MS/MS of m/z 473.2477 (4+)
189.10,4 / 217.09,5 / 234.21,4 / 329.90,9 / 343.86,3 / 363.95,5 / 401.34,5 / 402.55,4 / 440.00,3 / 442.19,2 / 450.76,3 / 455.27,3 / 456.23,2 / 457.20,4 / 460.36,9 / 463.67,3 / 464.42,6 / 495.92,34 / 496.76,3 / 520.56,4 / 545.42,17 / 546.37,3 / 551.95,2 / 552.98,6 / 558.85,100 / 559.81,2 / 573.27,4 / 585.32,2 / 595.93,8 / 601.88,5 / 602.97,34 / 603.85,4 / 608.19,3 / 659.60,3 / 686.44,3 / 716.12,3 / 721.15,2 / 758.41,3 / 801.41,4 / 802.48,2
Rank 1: SEDKLLDVADEIAKESK [very high]
Molecular formula: C80H136N20O32 | Calculated monoisotopic mass: 1888.9630 Da | Explained intensity: 76% | Stretches of unproven order: S1-E2, D3-K4, A9-E15, S16-K17
Fragment matches:
m/z 558.85: y15+++
m/z 602.97: y11++
m/z 495.92: y9++
m/z 545.42: y10++ or y5-NH3
m/z 460.36: y8++ or b4
m/z 595.93: y16-H2O+++
m/z 217.09: b2
m/z 401.34: b7++
m/z 573.27: b5
m/z 801.41: b7
m/z 189.10: a2
m/z 234.21: y2
m/z 686.44: b6
m/z 716.12: y13++
m/z 450.76: b8++
m/z 343.86: b6++
m/z 659.60: y12++
m/z 802.48: b7 13C

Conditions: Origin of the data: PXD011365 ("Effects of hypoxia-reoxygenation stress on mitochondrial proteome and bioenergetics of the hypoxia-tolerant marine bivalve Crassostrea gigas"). Sample from Magallana gigas. Sample conditions: material: gill mitochondria; extract: phosphoprotein-enriched mitochondrial proteins. Cleavage enzyme: trypsin. Fragments were measured at unit resolution, so match them within 0.5 m/z.